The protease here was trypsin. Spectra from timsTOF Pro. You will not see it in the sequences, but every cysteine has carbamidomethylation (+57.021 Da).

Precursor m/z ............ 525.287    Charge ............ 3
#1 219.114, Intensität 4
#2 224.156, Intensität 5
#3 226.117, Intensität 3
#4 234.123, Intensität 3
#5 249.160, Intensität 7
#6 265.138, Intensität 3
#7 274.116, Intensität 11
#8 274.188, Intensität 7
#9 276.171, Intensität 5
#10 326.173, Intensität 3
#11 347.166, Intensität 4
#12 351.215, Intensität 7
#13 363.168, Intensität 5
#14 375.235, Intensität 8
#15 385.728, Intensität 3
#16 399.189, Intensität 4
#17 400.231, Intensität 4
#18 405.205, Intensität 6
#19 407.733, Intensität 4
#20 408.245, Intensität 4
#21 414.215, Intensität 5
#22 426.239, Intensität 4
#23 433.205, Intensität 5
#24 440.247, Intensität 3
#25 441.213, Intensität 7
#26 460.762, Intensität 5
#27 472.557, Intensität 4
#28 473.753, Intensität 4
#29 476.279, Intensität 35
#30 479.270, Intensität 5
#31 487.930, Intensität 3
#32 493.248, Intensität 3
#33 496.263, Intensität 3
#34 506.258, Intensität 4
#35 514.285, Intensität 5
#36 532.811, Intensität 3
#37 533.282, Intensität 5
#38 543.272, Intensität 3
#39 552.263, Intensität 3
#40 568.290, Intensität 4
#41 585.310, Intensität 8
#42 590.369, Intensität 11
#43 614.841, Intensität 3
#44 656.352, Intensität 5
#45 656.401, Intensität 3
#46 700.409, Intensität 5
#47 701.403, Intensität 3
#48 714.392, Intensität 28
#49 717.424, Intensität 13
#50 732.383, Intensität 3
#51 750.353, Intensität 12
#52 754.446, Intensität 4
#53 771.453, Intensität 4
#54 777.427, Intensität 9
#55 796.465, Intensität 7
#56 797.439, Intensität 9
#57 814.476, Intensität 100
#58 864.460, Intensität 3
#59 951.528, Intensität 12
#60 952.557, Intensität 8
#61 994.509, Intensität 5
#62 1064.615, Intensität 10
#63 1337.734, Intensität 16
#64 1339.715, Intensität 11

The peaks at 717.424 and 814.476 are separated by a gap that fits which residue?
The gap amounts to 97.052; the matching residue is proline (P) at residue mass 97.053.

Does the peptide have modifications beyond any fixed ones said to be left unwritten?
The answer is no.

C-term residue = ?
Arginine, written R.

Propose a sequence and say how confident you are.
FAQYLHPQLTTVR
Estimated probability: 99%
Other contenders: none found

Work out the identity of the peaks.
- 219.114: b(2)
- 226.117: int. PQ
- 274.188: y(2)
- 347.166: b(3)
- 363.168: int. AQY
- 375.235: y(3)
- 414.215: int. YLH
- 440.247: int. PQLT
- 476.279: y(4)
- 493.248: b(8)(2+)
- 532.811: y(9)(2+)
- 700.409: y(6)-17
- 717.424: y(6)
- 796.465: y(7)-18
- 797.439: y(7)-17
- 814.476: y(7)
- 951.528: y(8)
- 1064.615: y(9)
- 1337.734: y(11)-18

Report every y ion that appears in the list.
y2, y3, y4, y6, y7, y8 and y9.

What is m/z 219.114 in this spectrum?
Ion: b(2). m/z: 219.114. Corresponds to the first 2 residues (FA), charge 1+.